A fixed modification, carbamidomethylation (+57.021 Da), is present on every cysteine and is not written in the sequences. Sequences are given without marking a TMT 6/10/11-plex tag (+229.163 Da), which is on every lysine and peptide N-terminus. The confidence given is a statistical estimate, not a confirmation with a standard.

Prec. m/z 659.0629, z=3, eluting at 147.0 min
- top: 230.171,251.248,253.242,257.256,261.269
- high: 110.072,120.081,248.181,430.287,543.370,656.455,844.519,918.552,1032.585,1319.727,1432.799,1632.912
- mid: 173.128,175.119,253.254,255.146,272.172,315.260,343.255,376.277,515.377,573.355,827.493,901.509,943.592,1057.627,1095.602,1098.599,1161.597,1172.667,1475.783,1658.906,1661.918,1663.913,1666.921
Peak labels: y1 175.119, y2 272.172, y5 844.519, y6 943.592, y7 1057.627, y8 1172.667, y9 1319.727, y10 1432.799, y12 1632.912, b1 343.255, b2 430.287, b3 543.370, b4 656.455, b6 918.552, b7 1032.585, y2-17 255.146, y5-17 827.493, a1 315.260, a3 515.377, int SQK 573.355, immonium F 120.081, intact tag 230.171
Suggested sequence: ISLLFDNVSQKPR 0.99
Modified residues: only the fixed ones
Molecular formula: C84[13C]8H153N21[15N]2O24
Error: +0.0 ppm
Matched intensity: 48%
Backbone bonds with an ion: 10 of 12
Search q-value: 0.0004
Protein match: U1 small nuclear ribonucleoprotein 70 kDa (MGAL_10B040746, A0A8B6CQK7)
Position in protein: 131-143
Precursor neutral mass: 1974.167 Da

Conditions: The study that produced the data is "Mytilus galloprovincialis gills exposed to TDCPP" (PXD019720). The origin of the sample is Mytilus galloprovincialis. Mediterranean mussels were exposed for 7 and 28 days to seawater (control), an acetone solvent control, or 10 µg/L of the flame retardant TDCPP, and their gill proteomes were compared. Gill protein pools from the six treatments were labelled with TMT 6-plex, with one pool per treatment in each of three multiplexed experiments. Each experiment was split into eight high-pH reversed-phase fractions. The sample: run type: fraction series; material: gills; mixed conditions: control, solvent control (acetone) and TDCPP 10 µg/L at 7 and 28 days; extract: high pH reversed-phase peptide fraction; fraction: fraction 8. The protein sample was treated with trypsin for digestion. Measured on LTQ Orbitrap Elite.